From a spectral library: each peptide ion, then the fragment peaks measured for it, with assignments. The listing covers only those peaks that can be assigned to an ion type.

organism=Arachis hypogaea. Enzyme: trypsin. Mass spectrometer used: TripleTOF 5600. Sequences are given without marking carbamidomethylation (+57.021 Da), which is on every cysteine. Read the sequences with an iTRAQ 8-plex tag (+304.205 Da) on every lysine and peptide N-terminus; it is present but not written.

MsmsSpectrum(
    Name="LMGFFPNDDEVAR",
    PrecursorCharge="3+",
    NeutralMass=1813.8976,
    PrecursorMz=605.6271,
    ions={
    104.053: (8, "immonium M"),
    158.093: (11, "y(1)-17"),
    175.119: (35, "y(1)"),
    212.102: (15, "int PN"),
    229.132: (16, "y(2)-17"),
    230.076: (8, "int ND"),
    245.079: (10, "int DE"),
    246.156: (15, "y(2)"),
    305.210: (24, "tag ion"),
    327.130: (13, "int PND"),
    345.225: (23, "y(3)"),
    360.104: (12, "int DDE"),
    390.297: (22, "a(1)"),
    418.295: (100, "b(1)"),
    442.157: (17, "int PNDD"),
    474.263: (51, "y(4)"),
    521.334: (10, "a(2)"),
    549.333: (53, "b(2)"),
    571.197: (11, "int PNDDE"),
    589.293: (50, "y(5)"),
    704.319: (25, "y(6)"),
    725.430: (61, "a(4)"),
    753.419: (83, "b(4)"),
    801.333: (21, "y(7)-17"),
    818.363: (65, "y(7)"),
    898.385: (10, "y(8)-17"),
    900.492: (9, "b(5)"),
    915.415: (16, "y(8)"),
    1062.484: (8, "y(9)")
}
)
Confidence in the match: 0.99

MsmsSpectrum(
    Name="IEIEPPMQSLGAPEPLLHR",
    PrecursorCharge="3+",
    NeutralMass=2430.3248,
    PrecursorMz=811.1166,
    ions={
    175.120: (30, "y(1)"),
    418.302: (26, "b(1)"),
    431.256: (15, "y(7)^2"),
    454.209: (22, "int PPMQ"),
    538.336: (19, "y(4)"),
    547.337: (52, "b(2)"),
    635.409: (33, "y(5)"),
    660.418: (18, "b(3)"),
    789.460: (100, "b(4)"),
    861.485: (52, "y(7)"),
    989.561: (60, "y(9)"),
    1102.639: (24, "y(10)"),
    1114.594: (36, "b(7)")
}
)
Confidence in the match: 0.99